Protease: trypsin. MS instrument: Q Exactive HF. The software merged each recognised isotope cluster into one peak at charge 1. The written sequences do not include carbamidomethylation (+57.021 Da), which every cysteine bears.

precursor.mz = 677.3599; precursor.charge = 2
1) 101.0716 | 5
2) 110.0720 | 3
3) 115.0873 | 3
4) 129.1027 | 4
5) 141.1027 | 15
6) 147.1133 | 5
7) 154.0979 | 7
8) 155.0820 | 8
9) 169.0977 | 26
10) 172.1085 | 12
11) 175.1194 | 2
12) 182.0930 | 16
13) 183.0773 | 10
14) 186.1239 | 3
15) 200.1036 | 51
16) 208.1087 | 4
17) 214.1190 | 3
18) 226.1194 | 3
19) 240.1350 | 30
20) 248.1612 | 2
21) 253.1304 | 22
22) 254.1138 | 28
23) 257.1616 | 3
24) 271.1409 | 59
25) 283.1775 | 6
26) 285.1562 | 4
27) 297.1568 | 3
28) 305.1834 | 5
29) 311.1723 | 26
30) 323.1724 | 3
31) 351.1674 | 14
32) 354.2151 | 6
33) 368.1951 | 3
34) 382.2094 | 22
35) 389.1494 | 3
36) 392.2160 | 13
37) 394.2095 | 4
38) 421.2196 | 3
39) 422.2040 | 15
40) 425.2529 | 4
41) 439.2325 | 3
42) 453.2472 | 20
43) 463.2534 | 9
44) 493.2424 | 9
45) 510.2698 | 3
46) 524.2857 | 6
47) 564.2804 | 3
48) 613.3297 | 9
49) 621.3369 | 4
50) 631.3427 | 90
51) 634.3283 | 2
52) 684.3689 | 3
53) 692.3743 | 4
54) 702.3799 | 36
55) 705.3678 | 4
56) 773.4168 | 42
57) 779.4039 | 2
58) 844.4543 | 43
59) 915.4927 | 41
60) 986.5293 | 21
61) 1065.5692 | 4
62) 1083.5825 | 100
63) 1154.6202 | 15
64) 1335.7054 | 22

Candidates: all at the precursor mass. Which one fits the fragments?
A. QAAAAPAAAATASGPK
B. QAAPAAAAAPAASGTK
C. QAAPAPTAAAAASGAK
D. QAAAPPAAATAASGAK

Choice B, QAAPAAAAAPAASGTK.

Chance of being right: 99%
Explained peaks:
* 1083.5825 = y13
* 631.3427 = y7
* 271.1409 = b3
* 200.1036 = b2
* 844.4543 = y10
* 773.4168 = y9
* 915.4927 = y11
* 702.3799 = y8
* 240.1350 = internal AAP
* 254.1138 = b3-NH3
* 311.1723 = internal AAPA
* 169.0977 = internal AP
* 382.2094 = internal PAAAA
* 253.1304 = b3-H2O
* 986.5293 = y12
* 453.2472 = internal PAAAAA
* 182.0930 = b2-H2O
* 141.1027 = internal AP-CO
* 1154.6202 = y14
* 422.2040 = b5-NH3
* 351.1674 = b4-NH3
* 392.2160 = y4
* 172.1085 = a2
* 183.0773 = b2-NH3
* 463.2534 = y5
* 613.3297 = y15++
* 493.2424 = b6-NH3
* 305.1834 = y3
* 101.0716 = a1
* 147.1133 = y1
* 1065.5692 = y13-H2O
* 285.1562 = internal AAAA
* 705.3678 = b9-H2O
* 129.1027 = y1-H2O
* 564.2804 = b7-NH3
* 439.2325 = b5
* 421.2196 = b5-H2O
* 214.1190 = internal AAA
* 368.1951 = b4
* 684.3689 = y8-H2O
* 510.2698 = b6
* 634.3283 = b8-H2O
* 248.1612 = y2